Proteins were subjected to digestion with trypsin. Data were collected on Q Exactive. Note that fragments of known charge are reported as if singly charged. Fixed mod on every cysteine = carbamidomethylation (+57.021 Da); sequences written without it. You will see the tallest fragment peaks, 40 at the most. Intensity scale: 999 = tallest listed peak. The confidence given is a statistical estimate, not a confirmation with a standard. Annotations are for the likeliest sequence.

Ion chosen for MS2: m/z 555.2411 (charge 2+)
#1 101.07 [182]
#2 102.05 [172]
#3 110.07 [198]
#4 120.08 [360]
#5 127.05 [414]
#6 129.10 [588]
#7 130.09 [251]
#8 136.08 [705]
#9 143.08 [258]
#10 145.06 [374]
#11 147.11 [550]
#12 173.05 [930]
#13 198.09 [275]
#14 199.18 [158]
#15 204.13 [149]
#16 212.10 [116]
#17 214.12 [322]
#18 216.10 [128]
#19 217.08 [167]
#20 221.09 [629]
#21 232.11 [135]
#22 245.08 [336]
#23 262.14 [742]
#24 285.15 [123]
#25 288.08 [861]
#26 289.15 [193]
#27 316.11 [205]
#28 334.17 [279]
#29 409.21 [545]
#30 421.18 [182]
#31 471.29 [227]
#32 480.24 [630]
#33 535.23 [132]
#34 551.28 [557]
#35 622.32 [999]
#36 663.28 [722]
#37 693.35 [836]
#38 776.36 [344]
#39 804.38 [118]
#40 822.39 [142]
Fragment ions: 147.11 y1+ +K, 262.14 y2+ +D, 409.21 y3+ +F, 480.24 y4+ +A, 551.28 y5+ +A, 622.32 y6+ +A, 693.35 y7+ +A, 173.05 b2+ +N[Deamidated]G, 288.08 b3+ +D, 129.10 y1-H2O+, 130.09 y1-NH3+, 804.38 y8-H2O+, 145.06 a2+, 143.08 AA internal, 214.12 AAA internal, 217.08 DE-CO internal, 245.08 DE internal, 285.15 AAAA internal, 316.11 DEA internal, 102.05 imm E, 120.08 imm F
Sequence: N[Deamidated]GDEAAAAFDK
Estimated probability: 98%
Modified residues: deamidation on N1; Formula: C46H68N12O20; Calculated mass: 1108.4673 Da; Mass error: +0.3 ppm; Matched intensity: 65%; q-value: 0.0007; Observed mass: 1108.468 Da